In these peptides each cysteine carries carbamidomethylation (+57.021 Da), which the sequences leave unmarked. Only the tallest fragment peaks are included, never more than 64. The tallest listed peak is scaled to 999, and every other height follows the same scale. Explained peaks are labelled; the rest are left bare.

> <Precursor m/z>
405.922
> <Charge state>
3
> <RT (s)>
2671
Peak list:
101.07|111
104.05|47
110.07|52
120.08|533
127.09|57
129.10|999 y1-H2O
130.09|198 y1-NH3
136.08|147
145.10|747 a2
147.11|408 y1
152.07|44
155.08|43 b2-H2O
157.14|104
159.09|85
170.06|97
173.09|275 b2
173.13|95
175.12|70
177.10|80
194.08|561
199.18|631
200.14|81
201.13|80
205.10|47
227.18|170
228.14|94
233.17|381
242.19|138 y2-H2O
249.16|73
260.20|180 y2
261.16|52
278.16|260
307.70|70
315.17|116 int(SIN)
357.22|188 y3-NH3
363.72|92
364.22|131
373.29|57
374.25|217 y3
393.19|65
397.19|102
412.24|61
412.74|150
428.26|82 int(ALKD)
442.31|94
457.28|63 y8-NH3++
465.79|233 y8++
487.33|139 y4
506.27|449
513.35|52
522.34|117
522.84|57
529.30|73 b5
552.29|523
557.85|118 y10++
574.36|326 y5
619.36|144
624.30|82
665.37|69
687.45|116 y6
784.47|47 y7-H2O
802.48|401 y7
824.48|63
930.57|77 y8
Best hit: TALKDISINIK [almost certain]
Modified residues: none; Bonds covered: 10 of 10; Taxon: Brochothrix thermosphacta; Residues the ladder does not order: none

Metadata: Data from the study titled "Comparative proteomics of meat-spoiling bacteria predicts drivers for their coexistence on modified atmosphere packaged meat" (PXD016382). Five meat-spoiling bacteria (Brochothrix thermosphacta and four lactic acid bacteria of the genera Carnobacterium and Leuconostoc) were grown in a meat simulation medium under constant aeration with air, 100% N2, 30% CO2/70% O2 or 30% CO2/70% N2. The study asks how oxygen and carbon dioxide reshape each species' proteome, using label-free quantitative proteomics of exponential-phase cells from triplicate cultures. Experimental condition: material: bacterial cells; medium: meat simulation medium; time: exponential growth phase. Digestion protease: trypsin. MS/MS on Q Exactive HF-X, fragmentation by HCD.